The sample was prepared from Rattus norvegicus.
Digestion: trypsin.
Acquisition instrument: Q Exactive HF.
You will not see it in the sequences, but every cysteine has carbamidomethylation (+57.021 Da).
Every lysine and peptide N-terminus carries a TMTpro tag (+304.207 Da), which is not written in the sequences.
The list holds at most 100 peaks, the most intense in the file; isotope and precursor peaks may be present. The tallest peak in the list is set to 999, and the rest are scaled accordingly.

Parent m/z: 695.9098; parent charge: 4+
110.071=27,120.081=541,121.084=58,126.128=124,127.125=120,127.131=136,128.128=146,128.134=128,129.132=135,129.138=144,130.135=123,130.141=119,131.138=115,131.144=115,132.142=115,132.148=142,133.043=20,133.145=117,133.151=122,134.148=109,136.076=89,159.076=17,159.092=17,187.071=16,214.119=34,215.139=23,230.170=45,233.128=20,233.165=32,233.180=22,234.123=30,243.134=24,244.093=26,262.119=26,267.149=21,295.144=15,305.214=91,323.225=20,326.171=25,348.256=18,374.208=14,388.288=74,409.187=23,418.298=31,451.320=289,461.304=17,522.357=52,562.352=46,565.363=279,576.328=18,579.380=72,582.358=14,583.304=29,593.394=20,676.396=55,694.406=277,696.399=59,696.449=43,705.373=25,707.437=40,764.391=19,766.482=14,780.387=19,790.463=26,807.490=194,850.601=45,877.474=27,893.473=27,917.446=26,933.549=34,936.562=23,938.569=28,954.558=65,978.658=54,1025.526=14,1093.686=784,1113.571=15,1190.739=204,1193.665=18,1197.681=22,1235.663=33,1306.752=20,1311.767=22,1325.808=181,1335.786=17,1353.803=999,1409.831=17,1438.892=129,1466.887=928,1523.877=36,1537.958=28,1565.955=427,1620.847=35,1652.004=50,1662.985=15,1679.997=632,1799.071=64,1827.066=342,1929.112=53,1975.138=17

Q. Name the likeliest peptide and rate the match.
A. LKQDPYLVNFFLENK - confident

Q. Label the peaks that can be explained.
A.
120.08	immonium F
121.08	immonium F isotope
126.13	tag reporter
127.13	tag reporter
127.13	tag reporter
128.13	tag reporter
128.13	tag reporter
129.13	tag reporter
129.14	tag reporter
130.14	tag reporter
130.14	tag reporter
131.14	tag reporter
131.14	tag reporter
132.14	tag reporter
132.15	tag reporter
133.15	tag reporter
133.15	tag reporter
134.15	tag reporter
136.08	immonium Y
214.12	int VN
215.14	int LE-CO
234.12	int NF-CO
243.13	int LE
244.09	int QD
262.12	int NF
267.15	int FF-CO
295.14	int FF
305.21	intact tag
374.21	int PYL
409.19	int NFF
418.30	b1
451.32	y1
565.36	y2
676.40	y3-H2O
790.46	y4-NH3
807.49	y4
850.60	b2
893.47	y12-NH3²⁺
954.56	y5
978.66	b3
1093.69	b4
1190.74	b5
1325.81	a6
1335.79	b6-H2O
1353.80	b6
1438.89	a7
1466.89	b7
1537.96	a8
1565.96	b8
1652.00	a9
1662.99	b9-NH3
1680.00	b9
1799.07	a10
1827.07	b10

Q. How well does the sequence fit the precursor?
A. Calculated m/z 695.9096 implies an error of +0.2 ppm.

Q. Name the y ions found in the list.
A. y1, y2, y4 and y5.